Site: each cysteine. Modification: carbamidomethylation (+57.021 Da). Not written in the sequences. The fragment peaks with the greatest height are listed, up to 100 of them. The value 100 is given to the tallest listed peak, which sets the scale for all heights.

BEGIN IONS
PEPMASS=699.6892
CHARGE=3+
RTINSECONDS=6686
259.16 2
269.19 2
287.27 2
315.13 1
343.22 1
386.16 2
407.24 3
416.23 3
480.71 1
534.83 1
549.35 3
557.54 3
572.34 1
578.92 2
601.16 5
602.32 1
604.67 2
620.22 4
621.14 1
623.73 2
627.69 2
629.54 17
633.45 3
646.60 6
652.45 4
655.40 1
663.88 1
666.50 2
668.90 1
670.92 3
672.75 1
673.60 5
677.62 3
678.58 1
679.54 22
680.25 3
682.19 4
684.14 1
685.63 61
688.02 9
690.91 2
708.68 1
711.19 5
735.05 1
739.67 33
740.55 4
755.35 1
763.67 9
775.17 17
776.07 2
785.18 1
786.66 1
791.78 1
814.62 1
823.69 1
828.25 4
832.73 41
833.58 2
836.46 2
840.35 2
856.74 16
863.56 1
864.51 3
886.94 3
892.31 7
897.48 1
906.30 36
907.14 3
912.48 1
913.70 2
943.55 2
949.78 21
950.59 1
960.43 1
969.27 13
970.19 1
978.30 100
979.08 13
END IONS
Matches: {"[Carbamyl]-VGSFDAGYGSGYLARIVGHK": "90%"}
Modified residues: carbamylation on the N-terminus; Formula: C94H141N27O28; Calculated mass: 2096.0439 Da; Error: +0.9 ppm; Intensity explained: 64%; Cleavages seen: 8 of 19; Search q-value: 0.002; Source protein: 1,4-dihydroxy-2-naphthoyl-CoA synthase (menB, P23966); Protein positions: 145-164; Neutral mass: 2096.046 Da
Fragment annotation: 269.19 is b3-H2O, 287.27 is b3, 416.23 is b4-H2O, 557.54 is y10^2, 620.22 is b6, 621.14 is b6 isotope, 629.54 is y12^2, 685.63 is b14-H2O^2, 739.67 is y14^2, 775.17 is y15^2, 832.73 is y16^2, 840.35 is b8, 906.30 is y17^2, 949.78 is y18^2, 969.27 is y19-H2O^2, 978.30 is y19^2

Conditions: Organism(s): Bacillus subtilis subsp. subtilis str. 168. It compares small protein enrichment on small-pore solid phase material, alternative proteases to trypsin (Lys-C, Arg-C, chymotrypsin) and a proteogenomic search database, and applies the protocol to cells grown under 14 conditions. The digesting enzyme was trypsin. Fragmented using CID. Fragments were measured at unit resolution, so match them within 0.5 m/z.